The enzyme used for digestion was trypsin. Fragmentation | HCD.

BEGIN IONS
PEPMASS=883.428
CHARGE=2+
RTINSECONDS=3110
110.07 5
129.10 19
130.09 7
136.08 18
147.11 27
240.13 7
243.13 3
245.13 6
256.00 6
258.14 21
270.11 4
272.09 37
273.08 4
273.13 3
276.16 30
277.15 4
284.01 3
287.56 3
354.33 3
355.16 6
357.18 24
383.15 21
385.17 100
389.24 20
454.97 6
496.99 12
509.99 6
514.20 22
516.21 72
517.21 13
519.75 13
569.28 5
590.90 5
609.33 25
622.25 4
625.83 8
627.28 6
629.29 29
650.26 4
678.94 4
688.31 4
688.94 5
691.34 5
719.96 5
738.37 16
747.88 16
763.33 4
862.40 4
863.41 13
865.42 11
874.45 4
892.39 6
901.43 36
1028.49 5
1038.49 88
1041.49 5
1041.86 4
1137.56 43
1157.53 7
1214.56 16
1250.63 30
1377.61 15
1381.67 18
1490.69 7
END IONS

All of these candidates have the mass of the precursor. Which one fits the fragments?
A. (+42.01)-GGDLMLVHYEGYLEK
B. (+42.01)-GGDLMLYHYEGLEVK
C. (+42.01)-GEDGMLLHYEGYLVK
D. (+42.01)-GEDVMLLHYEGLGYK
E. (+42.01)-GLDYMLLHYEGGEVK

A, that is, (+42.01)-GGDLMLVHYEGYLEK. The b and y ions that match come to 25 for A, 12 for B, 1 for C, 1 for D and 2 for E.

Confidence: 99%
Peak assignments:
| m/z | ion |
|---|---|
| 147.11 | y1 |
| 276.16 | y2 |
| 389.24 | y3 |
| 609.33 | y5 |
| 738.37 | y6 |
| 901.43 | y7 |
| 1038.49 | y8 |
| 519.75 | y8 2+ |
| 1137.56 | y9 |
| 569.28 | y9 2+ |
| 1250.63 | y10 |
| 625.83 | y10 2+ |
| 1381.67 | y11 |
| 691.34 | y11 2+ |
| 747.88 | y12 2+ |
| 272.09 | b3 |
| 385.17 | b4 |
| 516.21 | b5 |
| 629.29 | b6 |
| 865.42 | b8 |
| 1028.49 | b9 |
| 1157.53 | b10 |
| 1214.56 | b11 |
| 1377.61 | b12 |
| 1490.69 | b13 |
| 129.10 | y1-H2O |
| 130.09 | y1-NH3 |
| 258.14 | y2-H2O |
| 357.18 | a4 |
| 243.13 | internal-LE |
| 245.13 | internal-LM |
| 277.15 | internal-YL |
| 110.07 | Imm-H |
| 136.08 | Imm-Y |